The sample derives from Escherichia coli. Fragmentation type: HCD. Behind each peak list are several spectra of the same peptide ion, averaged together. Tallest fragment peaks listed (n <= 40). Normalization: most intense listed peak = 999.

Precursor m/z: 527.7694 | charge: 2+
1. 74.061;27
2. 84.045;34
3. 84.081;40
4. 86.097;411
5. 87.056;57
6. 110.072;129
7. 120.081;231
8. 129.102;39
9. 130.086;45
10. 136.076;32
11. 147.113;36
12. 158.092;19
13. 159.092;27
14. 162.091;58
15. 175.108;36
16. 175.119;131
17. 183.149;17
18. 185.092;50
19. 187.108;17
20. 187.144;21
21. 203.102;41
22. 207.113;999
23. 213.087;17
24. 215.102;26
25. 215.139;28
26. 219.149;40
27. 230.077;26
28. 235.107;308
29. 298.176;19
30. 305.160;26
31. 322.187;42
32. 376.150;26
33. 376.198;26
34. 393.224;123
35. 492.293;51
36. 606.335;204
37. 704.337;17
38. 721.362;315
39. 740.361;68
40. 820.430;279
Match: SFVDNVAFR (0.99)
Modifications: none
Formula: C48H71N13O14
Calculated mass: 1053.5243 Da
Intensity explained: 70%
From protein: Uncharacterized protein YciO (yciO, P0AFR4)
Taxon: Escherichia coli
Order not fixed by the main ion series: S1-F2
Peak annotations: 87.06 (imm. N), 120.08 (imm. F), 158.09 (y_1-NH3), 175.12 (y_1), 187.11 (internal-VD-CO), 207.11 (a_2), 215.10 (internal-VD), 230.08 (internal-DN), 235.11 (b_2), 305.16 (y_2-NH3), 322.19 (y_2), 376.20 (y_3-NH3), 393.22 (y_3), 492.29 (y_4), 606.34 (y_5), 704.34 (y_6-NH3), 721.36 (y_6), 820.43 (y_7)